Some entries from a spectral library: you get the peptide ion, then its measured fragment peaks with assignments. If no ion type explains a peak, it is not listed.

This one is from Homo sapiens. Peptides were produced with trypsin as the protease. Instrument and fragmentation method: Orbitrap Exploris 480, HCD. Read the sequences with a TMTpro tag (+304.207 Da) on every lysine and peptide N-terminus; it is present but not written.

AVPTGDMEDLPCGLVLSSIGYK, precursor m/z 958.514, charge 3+
136.076 (9%) (Y immonium),
258.091 (41%) (int(PCG)),
305.215 (21%) (tag ion),
326.171 (12%) (int(DLP)),
371.156 (18%) (int(PTGD)),
371.175 (23%) (int(LPCG)),
376.117 (9%) (int(DME)),
376.251 (33%) (b1),
451.320 (54%) (y1),
470.242 (19%) (int(PCGLV)),
475.319 (100%) (b2),
614.382 (22%) (y2),
671.405 (67%) (y3),
784.489 (14%) (y4),
845.465 (50%) (b6),
871.517 (15%) (y5),
1071.640 (12%) (y7),
1220.578 (54%) (b9),
1305.672 (10%) (a10),
1333.662 (46%) (b10)
Assignment confidence: near certain